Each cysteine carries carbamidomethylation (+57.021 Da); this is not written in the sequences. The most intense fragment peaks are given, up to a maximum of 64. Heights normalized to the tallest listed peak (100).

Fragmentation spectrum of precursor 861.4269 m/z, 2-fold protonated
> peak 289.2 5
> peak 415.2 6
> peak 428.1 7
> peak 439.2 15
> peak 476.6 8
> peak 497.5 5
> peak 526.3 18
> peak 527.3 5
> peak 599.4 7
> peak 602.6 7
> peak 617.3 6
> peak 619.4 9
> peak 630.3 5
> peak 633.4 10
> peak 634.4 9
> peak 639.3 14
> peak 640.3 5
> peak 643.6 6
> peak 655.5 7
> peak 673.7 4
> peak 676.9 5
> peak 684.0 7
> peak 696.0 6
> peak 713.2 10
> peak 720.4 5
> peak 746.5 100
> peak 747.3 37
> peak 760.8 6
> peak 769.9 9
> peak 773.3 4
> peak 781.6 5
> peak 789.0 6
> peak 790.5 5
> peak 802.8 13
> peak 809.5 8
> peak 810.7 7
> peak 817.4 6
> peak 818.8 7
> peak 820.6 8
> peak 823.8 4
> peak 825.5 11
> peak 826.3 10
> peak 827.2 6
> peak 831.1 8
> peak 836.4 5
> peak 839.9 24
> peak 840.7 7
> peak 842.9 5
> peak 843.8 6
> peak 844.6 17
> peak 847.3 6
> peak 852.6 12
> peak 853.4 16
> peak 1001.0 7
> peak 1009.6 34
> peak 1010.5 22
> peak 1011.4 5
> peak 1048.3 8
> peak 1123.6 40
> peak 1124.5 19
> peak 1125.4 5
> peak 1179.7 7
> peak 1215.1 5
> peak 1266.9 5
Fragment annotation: y3 = 439.2; y4 = 526.3; y5 = 639.3; y6 = 825.5; y8 = 1009.6; y9 = 1123.6; b6 = 599.4; b7 = 713.2; precursor-H2O 2+ = 852.6; precursor-NH3 2+ = 853.4; y4 isotope = 527.3; y5 isotope = 640.3; y8 isotope = 1010.5; y9 isotope = 1124.5
Assignment: ANNNGKNPSWLSYEK
Probability: 0.99
Competing matches: none close
Mods: none
Explained intensity: 32%
Bond coverage: 6 of 14
Precursor neutral mass: 1720.839 Da
Residues the ladder does not order: A1-K6, P8-S9, Y13-K15

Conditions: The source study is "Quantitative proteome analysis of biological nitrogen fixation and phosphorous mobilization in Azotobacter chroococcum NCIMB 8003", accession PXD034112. Cells washed in phosphate buffer, sonicated, proteins precipitated with 2D Clean-Up kit, resuspended in urea buffer; label-free LC-MS/MS on Orbitrap Fusion. Recorded for this sample: organism: Azotobacter chroococcum; strain: NCIMB 8003; material: cells. Protease used: trypsin. The peptide ions were fragmented by CID; the mass spectrometer was Orbitrap Fusion. Fragments were measured at unit resolution, so match them within 0.5 m/z.